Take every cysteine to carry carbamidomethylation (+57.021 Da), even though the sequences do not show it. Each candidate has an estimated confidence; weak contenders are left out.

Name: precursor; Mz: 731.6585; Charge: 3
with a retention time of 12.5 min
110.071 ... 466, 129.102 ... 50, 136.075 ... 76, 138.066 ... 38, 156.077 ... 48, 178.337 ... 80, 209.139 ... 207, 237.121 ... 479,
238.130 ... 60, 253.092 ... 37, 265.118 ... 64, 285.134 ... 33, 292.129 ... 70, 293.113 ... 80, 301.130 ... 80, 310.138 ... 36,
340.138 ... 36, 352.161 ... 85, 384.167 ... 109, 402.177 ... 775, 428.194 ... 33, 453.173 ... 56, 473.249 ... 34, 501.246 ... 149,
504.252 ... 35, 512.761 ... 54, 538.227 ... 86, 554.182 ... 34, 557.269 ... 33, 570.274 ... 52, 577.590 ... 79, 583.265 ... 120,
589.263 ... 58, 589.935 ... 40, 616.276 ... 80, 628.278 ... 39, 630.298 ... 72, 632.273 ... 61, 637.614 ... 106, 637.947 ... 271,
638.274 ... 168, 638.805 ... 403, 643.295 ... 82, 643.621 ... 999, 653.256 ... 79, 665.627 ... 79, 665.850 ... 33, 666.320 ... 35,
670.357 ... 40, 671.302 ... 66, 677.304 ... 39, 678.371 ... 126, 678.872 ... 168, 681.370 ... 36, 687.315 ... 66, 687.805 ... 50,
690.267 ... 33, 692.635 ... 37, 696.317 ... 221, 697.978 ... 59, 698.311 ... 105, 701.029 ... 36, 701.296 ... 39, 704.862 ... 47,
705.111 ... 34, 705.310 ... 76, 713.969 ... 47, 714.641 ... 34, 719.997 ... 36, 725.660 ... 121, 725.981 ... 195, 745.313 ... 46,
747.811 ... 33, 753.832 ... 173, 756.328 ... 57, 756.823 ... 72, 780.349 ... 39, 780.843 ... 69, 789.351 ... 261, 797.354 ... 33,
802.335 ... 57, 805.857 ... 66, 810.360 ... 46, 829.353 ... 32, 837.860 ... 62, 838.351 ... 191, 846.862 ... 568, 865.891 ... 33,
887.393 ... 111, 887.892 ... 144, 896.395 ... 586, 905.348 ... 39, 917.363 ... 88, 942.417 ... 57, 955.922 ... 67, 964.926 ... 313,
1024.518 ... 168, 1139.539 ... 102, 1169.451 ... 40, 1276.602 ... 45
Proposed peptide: TYHVDAN[+0.9840]DHDQSRKSQQY
How sure: secure, 99%
Mods: deamidation on N7
Molecular formula: C91H133N29O35
Calculated monoisotopic mass: 2191.9519 Da
Explained intensity: 71%
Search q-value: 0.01
From protein: Semenogelin-1 (SEMG1, P04279)
Position in protein: 68-85
Organism: Homo sapiens
Order taken from the database: Q11-Q16, Q17-Y18
Identified fragments: 110.071 = immonium H; 136.075 = immonium Y; 237.121 = a2; 253.092 = int(DH); 265.118 = b2; 292.129 = y2-18; 293.113 = y2-17; 301.130 = int(YH); 310.138 = y2; 352.161 = int(HVD); 384.167 = b3-18; 402.177 = b3; 473.249 = a4; 501.246 = b4; 504.252 = y8-17^2; 512.761 = y8^2; 570.274 = y9^2; 616.276 = b5; 630.298 = y10-17^2; 638.805 = y10^2; 643.621 = y16^3; 687.315 = b6; 687.805 = y11-17^2; 696.317 = y11^2; 697.978 = y17^3; 698.311 = y17^3 isotope; 725.660 = precursor-18^3; 725.981 = precursor-17^3; 745.313 = y12-17^2; 753.832 = y12^2; 780.349 = y13-18^2; 780.843 = y13-17^2; 789.351 = y13^2; 802.335 = b7; 837.860 = y14-18^2; 838.351 = y14-17^2; 846.862 = y14^2; 887.393 = y15-18^2; 887.892 = y15-17^2; 896.395 = y15^2; 917.363 = b8; 942.417 = b16^2; 955.922 = y16-18^2; 964.926 = y16^2; 1024.518 = y8; 1139.539 = y9; 1169.451 = b10; 1276.602 = y10

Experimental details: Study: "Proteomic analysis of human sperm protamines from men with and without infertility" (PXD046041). The sample derives from Homo sapiens. Experimental condition: material: sperm; extract: acid-extracted protamines, gel bands of protamine 1 and 2. For digestion, chymotrypsin was used. MS/MS acquired on Orbitrap Fusion Lumos.